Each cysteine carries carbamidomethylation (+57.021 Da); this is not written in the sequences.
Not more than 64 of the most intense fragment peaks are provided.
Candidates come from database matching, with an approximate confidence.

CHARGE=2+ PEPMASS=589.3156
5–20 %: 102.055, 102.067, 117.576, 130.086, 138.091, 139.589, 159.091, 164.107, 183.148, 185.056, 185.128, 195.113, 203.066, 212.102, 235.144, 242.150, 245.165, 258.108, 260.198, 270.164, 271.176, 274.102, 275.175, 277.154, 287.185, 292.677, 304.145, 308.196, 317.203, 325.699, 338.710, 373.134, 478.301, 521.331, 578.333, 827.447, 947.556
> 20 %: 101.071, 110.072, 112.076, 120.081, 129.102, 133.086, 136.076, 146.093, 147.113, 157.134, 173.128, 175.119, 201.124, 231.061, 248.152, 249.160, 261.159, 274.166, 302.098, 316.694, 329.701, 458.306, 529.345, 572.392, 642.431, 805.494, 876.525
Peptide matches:
- DDAAYLAGLIR (almost certain, 99%)
Bond coverage: 7 of 10; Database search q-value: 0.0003; Taxon: Homo sapiens; Order not shown by the fragments: G8-I10
What each peak is: 136.08 imm Y, 175.12 y1, 203.07 a2, 231.06 b2, 242.15 internal LAG, 258.11 internal DAA, 271.18 y2-NH3, 274.10 a3, 302.10 b3, 373.13 b4, 458.31 y4, 529.35 y5, 642.43 y6, 805.49 y7, 876.53 y8, 947.56 y9

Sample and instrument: Derived from Homo sapiens. Label-free proteomics of human eye tissues (lens capsule, trabecular meshwork, iris) from patients with pseudoexfoliation, pseudoexfoliation glaucoma and controls. The design compares glaucoma with pseudoexfoliation and with controls to find protein markers. Sample conditions: clinical group: pseudoexfoliation glaucoma. Protein cleavage by trypsin. MS2 spectra: HCD, acquired on Q Exactive.